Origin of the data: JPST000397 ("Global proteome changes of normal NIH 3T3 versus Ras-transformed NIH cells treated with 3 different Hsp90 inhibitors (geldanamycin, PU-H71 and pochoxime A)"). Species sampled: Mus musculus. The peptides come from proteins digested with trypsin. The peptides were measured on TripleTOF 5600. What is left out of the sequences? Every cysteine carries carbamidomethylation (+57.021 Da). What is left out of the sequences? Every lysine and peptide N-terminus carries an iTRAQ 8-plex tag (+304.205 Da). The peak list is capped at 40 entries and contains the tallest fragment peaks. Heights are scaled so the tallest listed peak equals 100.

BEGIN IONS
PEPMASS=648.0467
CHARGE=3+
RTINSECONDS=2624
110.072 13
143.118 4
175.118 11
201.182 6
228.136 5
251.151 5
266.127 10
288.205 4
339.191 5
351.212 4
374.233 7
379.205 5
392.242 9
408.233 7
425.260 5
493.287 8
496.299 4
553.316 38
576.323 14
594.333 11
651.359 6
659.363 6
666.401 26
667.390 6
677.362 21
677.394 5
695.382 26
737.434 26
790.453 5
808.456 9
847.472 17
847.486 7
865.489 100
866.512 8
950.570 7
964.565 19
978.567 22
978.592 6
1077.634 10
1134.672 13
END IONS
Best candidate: STTTIGLVQALGAHLR
Match probability: 99%
Modified residues: only the fixed ones; Molecular formula: C78[13C]7H148N25[15N]O25; Precursor mass error: -6.8 ppm; Share of listed intensity explained: 83%; Bond coverage: 15 of 15; From protein: C-1-tetrahydrofolate synthase, cytoplasmic (Mthfd1, Q922D8); Protein's organism: Mus musculus; Observed mass: 1941.118 Da
Fragment ions:
| m/z | ion |
|---|---|
| 175.12 | y1+ |
| 288.21 | y2+ |
| 425.26 | y3+ |
| 496.30 | y4+ |
| 553.32 | y5+ |
| 666.40 | y6+ |
| 737.43 | y7+ |
| 964.57 | y9+ |
| 1134.67 | y11+ |
| 392.24 | b1+ |
| 493.29 | b2+ |
| 594.33 | b3+ |
| 695.38 | b4+ |
| 808.46 | b5+ |
| 865.49 | b6+ |
| 978.57 | b7+ |
| 1077.63 | b8+ |
| 408.23 | y3-NH3+ |
| 576.32 | b3-H2O+ |
| 677.36 | b4-H2O+ |
| 790.45 | b5-H2O+ |
| 847.49 | b6-H2O+ |
| 667.39 | a4+ |
| 950.57 | a7+ |
| 251.15 | internal-HL |
| 379.21 | internal-LGAH |
| 110.07 | Imm-H |